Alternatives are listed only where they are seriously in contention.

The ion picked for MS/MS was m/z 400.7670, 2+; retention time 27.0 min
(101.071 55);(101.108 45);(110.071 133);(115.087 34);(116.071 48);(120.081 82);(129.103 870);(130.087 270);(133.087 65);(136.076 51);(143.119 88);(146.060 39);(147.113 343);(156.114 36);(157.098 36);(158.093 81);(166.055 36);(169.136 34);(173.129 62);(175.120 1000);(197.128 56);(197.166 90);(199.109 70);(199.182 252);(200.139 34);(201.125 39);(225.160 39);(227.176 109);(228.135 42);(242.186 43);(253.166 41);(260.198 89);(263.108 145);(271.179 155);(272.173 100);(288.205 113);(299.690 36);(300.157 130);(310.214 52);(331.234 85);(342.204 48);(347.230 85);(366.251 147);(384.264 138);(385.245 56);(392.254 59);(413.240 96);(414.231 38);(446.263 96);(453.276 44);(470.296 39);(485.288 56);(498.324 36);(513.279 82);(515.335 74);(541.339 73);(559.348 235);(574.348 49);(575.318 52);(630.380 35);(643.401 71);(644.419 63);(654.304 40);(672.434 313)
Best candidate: KLLDALK
Conf.: high, 99%
Modified residues: none
Molecular formula: C37H69N9O10
Calculated mass: 799.5167 Da
Share of listed intensity explained: 41%
Bonds covered: 6 of 6
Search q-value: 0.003
Source protein: Altered inheritance of mitochondria protein 41, mitochondrial (AIM41, Q12032)
Location: 133-139
Measured neutral mass: 799.519 Da
Residues the ladder does not order: none
Peak assignments: 101.108: a1, 129.103: y1-H2O, 130.087: y1-NH3, 147.113: y1, 225.160: b2-NH3, 242.186: b2, 260.198: y2, 300.157: internal LDA, 331.234: y3, 342.204: internal LLD, 392.254: precursor-NH3^2, 413.240: internal LLDA, 446.263: y4, 453.276: b4-NH3, 470.296: b4, 541.339: b5, 559.348: y5, 672.434: y6

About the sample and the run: Taxonomy: Saccharomyces cerevisiae. Sample details: material: mitochondria; genotype: wild type; method: Orbitrap Exploris 480, DDA positive mode. Proteolysis: trypsin. The fragmentation method was HCD.